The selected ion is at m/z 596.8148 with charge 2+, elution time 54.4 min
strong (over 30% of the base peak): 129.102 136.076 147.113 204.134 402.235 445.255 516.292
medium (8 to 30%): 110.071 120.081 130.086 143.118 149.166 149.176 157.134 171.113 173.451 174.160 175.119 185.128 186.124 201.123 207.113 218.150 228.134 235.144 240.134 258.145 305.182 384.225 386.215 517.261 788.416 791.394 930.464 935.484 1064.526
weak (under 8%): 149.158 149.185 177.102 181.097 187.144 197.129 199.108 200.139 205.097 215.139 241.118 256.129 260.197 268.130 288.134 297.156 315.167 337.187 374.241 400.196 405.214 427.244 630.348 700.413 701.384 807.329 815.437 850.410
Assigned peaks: immonium F (120.081), y1-18 (129.102), y1-17 (130.086), y1 (147.113), y2-18 (186.124), y2 (204.134), b2-18 (240.134), b2-17 (241.118), int PTG (256.129), b2 (258.145), y3 (305.182), y4-18 (384.225), y4 (402.235), b3 (405.214), y5 (517.261), y6 (630.348), y7 (701.384), y8 (788.416), b7 (791.394), y9 (935.484), y10 (1064.526)
Possible sequences:
* KEFSALDPTGK | almost certain
PTMs: none | Chemical formula: C53H85N13O18 | Theoretical neutral mass: 1191.6136 Da | Explained intensity: 49% | Backbone bonds with an ion: 10 of 10 | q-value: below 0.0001 | Taxon: Fusobacterium nucleatum | Precursor neutral mass: 1191.615 Da | Stretches of unproven order: none

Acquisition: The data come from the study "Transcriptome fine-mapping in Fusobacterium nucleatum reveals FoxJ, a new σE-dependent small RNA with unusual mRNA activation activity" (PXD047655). The specimen is from Fusobacterium nucleatum subsp. nucleatum ATCC 23726. Sample conditions: strain: ATCC 23726; material: cells; genome: NZ_CP028109.1. Digestion enzyme: trypsin. Recorded with HCD fragmentation (instrument: Orbitrap Fusion).